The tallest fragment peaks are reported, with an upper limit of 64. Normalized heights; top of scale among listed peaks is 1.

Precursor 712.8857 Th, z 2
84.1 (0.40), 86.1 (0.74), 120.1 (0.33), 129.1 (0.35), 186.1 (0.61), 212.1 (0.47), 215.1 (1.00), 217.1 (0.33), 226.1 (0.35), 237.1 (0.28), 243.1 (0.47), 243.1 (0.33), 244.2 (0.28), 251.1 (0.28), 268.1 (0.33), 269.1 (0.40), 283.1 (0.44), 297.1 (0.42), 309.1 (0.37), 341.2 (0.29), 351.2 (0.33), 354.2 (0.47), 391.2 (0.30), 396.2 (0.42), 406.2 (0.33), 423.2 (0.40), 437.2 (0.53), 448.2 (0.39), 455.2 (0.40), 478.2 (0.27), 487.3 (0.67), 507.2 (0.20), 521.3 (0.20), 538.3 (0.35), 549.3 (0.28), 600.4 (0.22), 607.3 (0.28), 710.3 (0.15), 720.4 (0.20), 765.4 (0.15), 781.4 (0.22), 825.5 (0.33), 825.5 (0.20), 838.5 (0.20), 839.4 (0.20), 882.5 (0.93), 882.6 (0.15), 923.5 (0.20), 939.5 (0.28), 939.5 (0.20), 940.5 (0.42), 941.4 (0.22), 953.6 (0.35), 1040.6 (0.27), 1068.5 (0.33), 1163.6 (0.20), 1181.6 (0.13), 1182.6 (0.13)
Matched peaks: 487.3 y5, 600.4 y6 +I, 825.5 y9 +PGA, 882.5 y10 +G, 953.6 y11 +A, 1040.6 y12 +S, 521.3 y12++, 129.1 b2 +GA, 341.2 y3-H2O, 297.1 b4-NH3, 455.2 b6-NH3, 86.1 imm(L/I)
Putative peptide: GAANASAGPGAIAGVIK
How sure: highly likely, 90%
Next best: none found
Molecular formula: C61H105N19O20; Explained intensity: 26%; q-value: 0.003; Order not shown by the fragments: G1-A2, A3-A5, P9-A11, A13-K17

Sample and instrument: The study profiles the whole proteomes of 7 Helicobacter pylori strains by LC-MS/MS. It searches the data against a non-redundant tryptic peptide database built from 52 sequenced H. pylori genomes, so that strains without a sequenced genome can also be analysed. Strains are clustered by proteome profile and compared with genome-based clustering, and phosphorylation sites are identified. The sample: organism: Helicobacter pylori. The digesting enzyme was trypsin. Expect fragment mass errors of up to 0.5 m/z.